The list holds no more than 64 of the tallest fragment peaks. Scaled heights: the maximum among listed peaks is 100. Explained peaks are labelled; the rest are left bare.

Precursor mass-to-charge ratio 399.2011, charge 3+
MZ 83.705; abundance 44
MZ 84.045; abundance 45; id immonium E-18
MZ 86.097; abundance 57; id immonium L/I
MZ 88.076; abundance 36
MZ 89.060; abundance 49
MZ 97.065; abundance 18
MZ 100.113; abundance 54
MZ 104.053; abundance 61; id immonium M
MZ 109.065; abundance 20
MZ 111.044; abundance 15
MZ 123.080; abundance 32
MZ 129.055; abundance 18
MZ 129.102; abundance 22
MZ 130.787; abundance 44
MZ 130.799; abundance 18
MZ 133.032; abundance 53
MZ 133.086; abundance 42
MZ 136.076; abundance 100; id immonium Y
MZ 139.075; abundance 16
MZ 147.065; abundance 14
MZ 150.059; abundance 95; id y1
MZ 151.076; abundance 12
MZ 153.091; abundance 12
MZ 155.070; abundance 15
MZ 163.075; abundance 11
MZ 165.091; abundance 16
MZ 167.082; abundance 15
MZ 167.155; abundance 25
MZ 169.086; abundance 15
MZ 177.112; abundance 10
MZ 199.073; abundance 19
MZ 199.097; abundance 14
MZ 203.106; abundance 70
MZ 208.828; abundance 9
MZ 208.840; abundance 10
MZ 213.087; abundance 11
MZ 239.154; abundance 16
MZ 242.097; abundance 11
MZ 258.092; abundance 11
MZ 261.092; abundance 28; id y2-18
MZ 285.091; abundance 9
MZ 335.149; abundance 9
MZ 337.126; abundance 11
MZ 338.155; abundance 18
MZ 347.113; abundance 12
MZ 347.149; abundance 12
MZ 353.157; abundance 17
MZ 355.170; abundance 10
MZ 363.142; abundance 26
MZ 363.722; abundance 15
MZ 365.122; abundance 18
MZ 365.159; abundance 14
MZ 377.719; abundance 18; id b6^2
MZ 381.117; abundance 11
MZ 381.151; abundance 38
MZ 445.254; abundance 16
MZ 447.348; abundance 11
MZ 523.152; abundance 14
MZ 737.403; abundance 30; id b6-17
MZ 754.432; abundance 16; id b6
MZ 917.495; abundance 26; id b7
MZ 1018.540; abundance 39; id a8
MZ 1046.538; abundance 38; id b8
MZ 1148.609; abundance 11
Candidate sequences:
1. RRQEAIYEM, good, 90%
Molecular formula: C50H82N16O16S | Intensity explained: 34% | Bond coverage: 3 of 8 | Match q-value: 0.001 | Taxon: Homo sapiens

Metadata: The sample was sourced from Homo sapiens. Undigested sample; no protease applied. The spectra were recorded on Q Exactive HF.